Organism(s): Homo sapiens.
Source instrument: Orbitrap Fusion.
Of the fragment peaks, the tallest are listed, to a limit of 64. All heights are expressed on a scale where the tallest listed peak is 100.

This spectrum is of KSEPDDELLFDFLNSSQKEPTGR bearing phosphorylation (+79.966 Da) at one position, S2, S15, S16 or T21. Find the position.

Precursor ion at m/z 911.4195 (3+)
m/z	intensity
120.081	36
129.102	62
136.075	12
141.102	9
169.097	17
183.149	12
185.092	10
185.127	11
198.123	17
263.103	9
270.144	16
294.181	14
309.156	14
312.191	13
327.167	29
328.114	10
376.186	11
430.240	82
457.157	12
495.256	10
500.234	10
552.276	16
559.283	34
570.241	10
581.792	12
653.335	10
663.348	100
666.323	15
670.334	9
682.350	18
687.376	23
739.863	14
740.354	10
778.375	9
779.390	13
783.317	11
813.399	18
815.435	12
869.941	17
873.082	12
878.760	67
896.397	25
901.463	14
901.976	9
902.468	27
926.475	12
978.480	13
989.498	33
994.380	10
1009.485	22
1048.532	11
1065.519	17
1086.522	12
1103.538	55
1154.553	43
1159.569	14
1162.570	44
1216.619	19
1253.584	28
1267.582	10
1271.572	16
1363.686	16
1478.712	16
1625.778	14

The ions y9 at 989.498, y10 at 1103.538 and y20 2+ at 1154.553 fit S2 and not S15. Ion(s) y9 at 989.498, y10 at 1103.538 and y20 2+ at 1154.553: match for S2, no match for S16. Fits S2, not T21: y4 at 430.240, y5 at 559.283 and y20 2+ at 1154.553. The site turns out to be S2: KS[+79.9663]EPDDELLFDFLNSSQKEPTGR.

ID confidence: firm
Interpreted peaks: [(430.240, "y4"), (559.283, "y5"), (687.376, "y6"), (815.435, "y7"), (902.468, "y8"), (989.498, "y9"), (495.256, "y9 2+"), (1103.538, "y10"), (552.276, "y10 2+"), (1216.619, "y11"), (1363.686, "y12"), (682.350, "y12 2+"), (1478.712, "y13"), (739.863, "y13 2+"), (1625.778, "y14"), (813.399, "y14 2+"), (869.941, "y15 2+"), (926.475, "y16 2+"), (1048.532, "y18 2+"), (1154.553, "y20 2+"), (994.380, "b8"), (1086.522, "y10-NH3"), (1253.584, "y22-H3PO4 2+"), (198.123, "b2-H3PO4"), (327.167, "b3-H3PO4"), (783.317, "b7-H3PO4"), (896.397, "b8-H3PO4"), (1009.485, "b9-H3PO4"), (1271.572, "b11-H3PO4"), (878.760, "p-H3PO4 3+"), (263.103, "internal FD"), (328.114, "internal PDD"), (376.186, "internal LFD"), (457.157, "internal EPDD"), (570.241, "internal PDDEL"), (120.081, "immonium F"), (740.354, "y13 2+ M+1")]